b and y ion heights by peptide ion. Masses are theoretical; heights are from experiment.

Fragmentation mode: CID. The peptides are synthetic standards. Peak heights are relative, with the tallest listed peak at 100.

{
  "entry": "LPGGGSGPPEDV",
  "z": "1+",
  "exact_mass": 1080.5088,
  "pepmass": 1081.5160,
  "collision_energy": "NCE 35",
  "mz": [325.187,362.156,382.208,459.209,469.241,526.262,556.261,613.283,623.315,700.315,720.367,757.336,814.358,849.410,871.379,964.437,968.432],
  "intensity": [1,1,1,8,4,6,100,25,3,12,1,9,8,25,39,86,51],
  "label": ["b4","y3","b5","y4","b6","b7","y5","y6","b8","y7","b9","y8","y9","b10","y10","b11","y11"]
}

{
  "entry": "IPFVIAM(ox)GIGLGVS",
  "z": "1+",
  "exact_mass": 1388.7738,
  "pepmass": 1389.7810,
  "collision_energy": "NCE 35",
  "mz": [457.281,545.329,570.365,602.351,641.402,749.386,788.438,820.423,845.459,933.507,958.543,1015.565,1032.576,1128.649,1179.644,1185.670,1276.697,1284.738],
  "intensity": [2,1,2,1,1,4,8,4,19,2,30,32,1,41,1,17,1,100],
  "label": ["b4","y6","b5","y7","b6","y8","b7","y9","b8","y10","b9","b10","y11","b11","y12","b12","y13","b13"]
}

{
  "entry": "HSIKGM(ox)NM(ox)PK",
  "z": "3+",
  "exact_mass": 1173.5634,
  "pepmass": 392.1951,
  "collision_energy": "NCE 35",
  "mz": [113.053,147.113,196.104,225.098,233.642,244.166,253.126,262.153,326.643,338.182,355.154,392.692,419.202,466.210,466.277,475.744,505.244,514.736,519.260,523.299,652.279,709.301,784.377,837.396,931.412,950.480],
  "intensity": [1,8,1,22,6,10,4,12,15,11,16,1,16,38,38,42,21,18,100,33,2,10,1,3,1,1],
  "label": ["b2^2","y1","y3^2","b2","b4^2","y2","y4^2","b5^2","y5^2","b3","y6^2","b7^2","y7^2","b8^2","b4","y8^2","y4","b9^2","y9^2","b5","y5","y6","b7","y7","b8","y8"]
}

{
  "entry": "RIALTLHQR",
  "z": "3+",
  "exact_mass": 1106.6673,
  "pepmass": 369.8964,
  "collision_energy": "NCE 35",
  "mz": [152.092,171.118,175.119,220.622,227.660,270.192,277.164,278.184,303.178,327.688,334.726,341.230,384.230,403.256,419.748,440.236,454.314,467.285,476.290,553.320,555.361,654.368,668.445,767.452,805.504,838.489],
  "intensity": [1,1,7,65,1,1,23,4,51,12,1,15,1,17,3,100,36,8,8,23,49,6,37,1,1,1],
  "label": ["y2^2","b3^2","y1","y3^2","b4^2","b2","y4^2","b5^2","y2","y5^2","b6^2","b3","y6^2","b7^2","y7^2","y3","b4","b8^2","y8^2","y4","b5","y5","b6","y6","b7","y7"]
}

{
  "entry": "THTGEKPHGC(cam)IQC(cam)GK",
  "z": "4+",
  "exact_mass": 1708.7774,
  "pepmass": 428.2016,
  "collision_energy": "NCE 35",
  "mz": [147.113,182.586,199.095,204.134,239.114,246.615,251.129,263.616,296.816,303.157,315.823,320.478,327.664,340.162,352.829,364.165,369.166,376.190,383.173,395.527,397.183,406.861,411.683,444.720,449.547,457.548,473.230,480.213,491.231,492.223,502.891,521.898,526.226,528.739,536.917,553.246,592.787,605.308,609.788,654.321,657.308,673.817,685.819,736.343,751.373,753.832,765.338,804.872,822.360,888.432,945.454,959.419,1056.471],
  "intensity": [3,2,1,11,38,4,1,3,10,6,11,1,4,9,2,100,37,2,14,7,92,12,15,20,38,8,2,8,60,86,10,11,20,40,47,71,6,29,38,2,2,15,2,2,1,1,2,1,4,1,1,1,1],
  "label": ["y1","y3^2","b4^2","y2","b2","y4^2","b7^3","b5^2","b8^3","y5^2","b9^3","y8^3","b6^2","b3","y9^3","y3","b10^3","b7^2","y6^2","y10^3","b4","b11^3","y7^2","b8^2","b12^3","y12^3","b9^2","y8^2","y13^3","y4","b13^3","b14^3","b5","y9^2","y14^3","b10^2","y10^2","y5","b11^2","b6","y11^2","b12^2","y12^2","y13^2","b7","b13^2","y6","y14^2","y7","b8","b9","y8","y9"]
}

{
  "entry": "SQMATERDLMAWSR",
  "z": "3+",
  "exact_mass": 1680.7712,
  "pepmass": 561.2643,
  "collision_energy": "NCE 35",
  "mz": [175.119,216.098,224.619,260.137,262.151,325.658,347.138,382.200,402.687,418.175,448.230,460.201,516.743,517.764,519.223,519.267,582.263,582.285,617.781,632.809,648.266,650.308,668.327,710.821,733.848,763.392,804.367,878.419,919.394,1032.478,1034.520,1163.518,1163.563,1234.555],
  "intensity": [1,13,1,2,2,1,4,1,2,19,12,4,7,8,18,18,10,10,7,14,1,13,34,1,100,2,1,1,1,2,1,1,1,1],
  "label": ["y1","b2","y3^2","y4^2","y2","y5^2","b3","y6^2","b7^2","b4","y3","b8^2","b9^2","y8^2","b5","y4","b10^2","y9^2","b11^2","y10^2","b6","y5","y11^2","b12^2","y12^2","y6","b7","y7","b8","b9","y8","b10","y9","b11"]
}

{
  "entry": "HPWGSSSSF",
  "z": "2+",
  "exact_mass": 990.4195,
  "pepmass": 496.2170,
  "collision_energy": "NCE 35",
  "mz": [166.086,235.119,253.118,283.130,340.150,370.162,413.678,421.198,427.182,478.220,514.214,565.252,571.236,652.284,739.316,757.315,826.348,854.368],
  "intensity": [28,12,18,1,4,1,9,2,3,100,1,5,2,7,23,7,63,1],
  "label": ["y1","b2","y2","b5^2","y3","b7^2","b8^2","b3","y4","b4","y5","b5","y6","b6","b7","y7","b8","y8"]
}

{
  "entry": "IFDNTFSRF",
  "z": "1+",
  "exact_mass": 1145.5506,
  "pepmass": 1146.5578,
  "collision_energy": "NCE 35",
  "mz": [322.187,376.187,409.219,490.230,556.288,591.277,657.336,738.346,771.378,825.378,886.405,981.479,1033.474],
  "intensity": [1,1,1,1,3,2,2,1,100,1,6,16,1],
  "label": ["y2","b3","y3","b4","y4","b5","y5","b6","y6","b7","y7","b8","y8"]
}

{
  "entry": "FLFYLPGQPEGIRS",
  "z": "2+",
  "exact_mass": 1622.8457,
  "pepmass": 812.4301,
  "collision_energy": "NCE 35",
  "mz": [261.160,262.151,375.235,408.228,422.220,432.257,470.746,527.288,561.299,571.292,608.820,658.352,682.354,684.376,759.909,781.428,786.410,838.450,843.432,940.485,966.508,1053.569,1063.561,1192.604,1216.632,1249.625,1362.709,1363.700,1476.785,1518.810],
  "intensity": [2,1,1,4,1,2,2,4,1,10,1,21,8,34,3,2,1,1,3,100,13,13,1,1,6,1,2,3,1,1],
  "label": ["b2","y2","y3","b3","y8^2","y4","y9^2","y10^2","y5","b4","y11^2","y6","y12^2","b5","b13^2","b6","y7","b7","y8","y9","b8","y10","b9","b10","y11","b11","b12","y12","y13","b13"]
}

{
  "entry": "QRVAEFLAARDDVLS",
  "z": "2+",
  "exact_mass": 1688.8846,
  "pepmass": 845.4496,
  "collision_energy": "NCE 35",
  "mz": [285.167,318.202,384.235,388.201,433.229,455.272,458.256,480.261,548.256,571.825,584.315,618.317,629.339,686.852,703.370,704.357,731.383,736.386,775.394,781.420,792.928,915.505,959.516,986.542,1106.584,1235.627,1257.670,1306.664,1405.732],
  "intensity": [1,1,1,1,1,2,1,1,1,6,11,1,43,100,2,5,4,13,7,5,38,4,4,3,18,2,1,4,8],
  "label": ["b2","y3","b3","y7^2","y4","b4","b8^2","y9^2","y5","b10^2","b5","y11^2","b11^2","b12^2","y13^2","y6","b6","b13^2","y7","y14^2","b14^2","b8","y9","b9","y10","y11","b11","y12","y13"]
}

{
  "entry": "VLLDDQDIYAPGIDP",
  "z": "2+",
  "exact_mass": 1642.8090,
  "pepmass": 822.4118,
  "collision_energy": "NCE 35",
  "mz": [326.244,344.182,401.203,441.271,498.256,556.298,569.293,684.356,732.356,799.383,845.440,912.467,960.467,1075.531,1146.568,1243.620,1300.642,1318.580,1413.726,1528.753,1544.748],
  "intensity": [6,5,5,17,83,1,51,6,23,33,9,28,6,79,100,4,3,3,30,17,1],
  "label": ["b3","y3","y4","b4","y5","b5","y6","b6","y7","b7","y8","b8","y9","b9","b10","b11","b12","y12","b13","b14","y14"]
}

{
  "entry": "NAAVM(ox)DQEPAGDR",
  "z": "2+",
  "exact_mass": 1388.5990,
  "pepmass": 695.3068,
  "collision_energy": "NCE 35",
  "mz": [186.087,257.124,290.146,347.167,356.193,418.204,444.196,503.228,515.257,517.714,567.248,602.767,618.255,638.285,644.300,746.314,772.358,875.356,887.385,972.409,1034.421,1043.446,1100.468,1133.489,1204.526,1215.495],
  "intensity": [1,15,2,9,13,2,1,8,100,9,15,50,9,11,30,10,14,45,33,1,74,10,1,34,11,7],
  "label": ["b2","b3","y2","y3","b4","y4","y8^2","b5","y5","y9^2","y10^2","y11^2","b6","y12^2","y6","b7","y7","b8","y8","b9","y9","b10","b11","y10","y11","b12"]
}